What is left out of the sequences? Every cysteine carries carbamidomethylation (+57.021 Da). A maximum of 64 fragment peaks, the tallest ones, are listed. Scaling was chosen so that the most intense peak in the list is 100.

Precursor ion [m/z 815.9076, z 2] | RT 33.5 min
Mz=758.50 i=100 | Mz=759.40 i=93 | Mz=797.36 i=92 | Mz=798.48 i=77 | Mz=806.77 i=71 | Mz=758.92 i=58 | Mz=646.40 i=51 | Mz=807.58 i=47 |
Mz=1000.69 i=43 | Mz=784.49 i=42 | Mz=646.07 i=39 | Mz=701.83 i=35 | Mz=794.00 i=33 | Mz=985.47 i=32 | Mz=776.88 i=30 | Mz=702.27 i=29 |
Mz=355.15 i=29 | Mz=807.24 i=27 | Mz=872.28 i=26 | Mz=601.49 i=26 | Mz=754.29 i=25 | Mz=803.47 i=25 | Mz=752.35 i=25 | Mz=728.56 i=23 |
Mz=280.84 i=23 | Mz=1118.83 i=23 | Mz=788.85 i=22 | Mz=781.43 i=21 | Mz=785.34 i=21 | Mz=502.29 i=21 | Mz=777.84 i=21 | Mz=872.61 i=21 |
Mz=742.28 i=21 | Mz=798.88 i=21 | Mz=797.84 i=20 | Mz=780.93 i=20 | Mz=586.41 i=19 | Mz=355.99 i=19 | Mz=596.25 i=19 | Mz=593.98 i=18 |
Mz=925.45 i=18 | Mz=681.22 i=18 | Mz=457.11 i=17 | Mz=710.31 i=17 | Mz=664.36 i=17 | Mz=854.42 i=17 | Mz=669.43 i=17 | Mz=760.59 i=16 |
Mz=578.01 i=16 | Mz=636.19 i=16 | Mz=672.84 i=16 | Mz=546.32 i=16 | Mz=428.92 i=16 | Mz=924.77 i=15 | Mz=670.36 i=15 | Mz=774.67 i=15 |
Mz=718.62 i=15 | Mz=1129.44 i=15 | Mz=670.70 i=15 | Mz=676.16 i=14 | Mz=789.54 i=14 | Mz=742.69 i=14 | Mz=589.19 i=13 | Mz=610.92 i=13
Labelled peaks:
589.19 y5
646.40 y6 +G
1000.69 y9 +QIL
758.50 y14 2+
985.47 b9
1129.44 b11 +GS
502.29 y4 or a5
742.28 b7-NH3 or y7-NH3
854.42 b8-H2O or y8-H2O
872.28 b8 or y8
806.77 p-H2O 2+
Candidate sequences:
1. DKDGNTQILGSPTER (prob. 99%)
PTMs: none | Elemental formula: C66H111N21O27 | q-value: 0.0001 | Residues whose order the peaks leave open: K2-T6, Q7-L9, P12-R15

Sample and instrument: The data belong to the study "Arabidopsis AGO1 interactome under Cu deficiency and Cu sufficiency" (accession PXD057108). The sample was taken from Arabidopsis thaliana. Sample conditions: strain: Col-0; material: seedlings; time: 12 days growth; extract: Strep-Tactin affinity purification of TST-AGO1 complexes. Proteins were subjected to digestion with trypsin. Instrument: Orbitrap Fusion, CID. Low-resolution MS/MS; allow 0.5 m/z on fragment masses.